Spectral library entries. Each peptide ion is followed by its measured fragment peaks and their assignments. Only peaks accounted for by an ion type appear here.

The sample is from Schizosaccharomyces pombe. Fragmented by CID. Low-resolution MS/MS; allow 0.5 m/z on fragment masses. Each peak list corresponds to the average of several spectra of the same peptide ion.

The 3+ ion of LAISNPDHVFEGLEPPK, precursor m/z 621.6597
m/z 341.3 intensidad 5.4 "y3"
m/z 499.4 intensidad 2.1 "b5"
m/z 560.5 intensidad 11.7 "y15+++"
m/z 577.0 intensidad 2.5 "y10++"
m/z 603.4 intensidad 2.8 "b11-H2O++"
m/z 612.6 intensidad 7.0 "b11++"
m/z 640.5 intensidad 5.7 "y6"
m/z 641.4 intensidad 2.1 "y6 isotope"
m/z 683.0 intensidad 20.3 "y12++"
m/z 740.1 intensidad 12.3 "y13++"
m/z 762.1 intensidad 4.9 "b14++"
m/z 769.4 intensidad 3.6 "y7"
m/z 770.5 intensidad 1.1 "y7 isotope"
m/z 783.6 intensidad 46.9 "y14++"
m/z 840.1 intensidad 100.0 "y15++"
m/z 875.6 intensidad 12.6 "y16++"
m/z 916.4 intensidad 2.7 "y8"
m/z 917.5 intensidad 1.2 "y8 isotope"
Chance of being right: 99%

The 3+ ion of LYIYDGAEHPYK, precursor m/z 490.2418
m/z 249.1 intensidad 11.1 "a2 or y6+++"
m/z 277.2 intensidad 9.1 "b2"
m/z 401.3 intensidad 2.9 "y7++"
m/z 407.0 intensidad 8.5 "y3"
m/z 458.8 intensidad 2.3 "y8++"
m/z 540.3 intensidad 18.4 "y9++"
m/z 596.9 intensidad 100.0 "y10++"
m/z 678.5 intensidad 8.9 "y11++"
Chance of being right: 99%

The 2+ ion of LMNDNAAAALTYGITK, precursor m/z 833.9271
m/z 418.2 intensidad 13.5 "y4"
m/z 581.4 intensidad 26.2 "y5"
m/z 582.3 intensidad 8.8 "y5 isotope"
m/z 641.2 intensidad 9.0 "b6-H2O"
m/z 642.2 intensidad 31.3 "b6-NH3"
m/z 659.3 intensidad 17.8 "b6"
m/z 682.3 intensidad 75.1 "y6"
m/z 683.3 intensidad 14.7 "y6 isotope"
m/z 712.0 intensidad 17.4 "b7-H2O or y14++"
m/z 713.1 intensidad 35.2 "b7-NH3"
m/z 730.1 intensidad 10.8 "b7"
m/z 795.4 intensidad 63.0 "y7"
m/z 796.5 intensidad 26.3 "y7 isotope"
m/z 801.2 intensidad 13.6 "b8"
m/z 855.2 intensidad 15.2 "b9-NH3"
m/z 866.4 intensidad 83.0 "y8"
m/z 867.4 intensidad 24.7 "y8 isotope"
m/z 872.2 intensidad 12.2 "b9"
m/z 937.3 intensidad 91.6 "y9"
m/z 1008.4 intensidad 100.0 "y10"
m/z 1009.5 intensidad 31.1 "y10 isotope"
m/z 1079.4 intensidad 29.7 "y11"
m/z 1080.6 intensidad 9.6 "y11 isotope"
m/z 1086.2 intensidad 9.7 "b11"
m/z 1193.3 intensidad 24.9 "y12"
m/z 1194.4 intensidad 9.3 "y12 isotope"
m/z 1231.5 intensidad 9.5 "b12-H2O"
m/z 1249.3 intensidad 9.7 "b12"
m/z 1306.4 intensidad 9.0 "b13"
m/z 1308.6 intensidad 10.9 "y13"
m/z 1402.4 intensidad 8.1 "b14-NH3"
m/z 1419.4 intensidad 11.9 "b14"
m/z 1422.5 intensidad 24.1 "y14"
m/z 1423.5 intensidad 11.9 "y14 isotope"
Chance of being right: 99%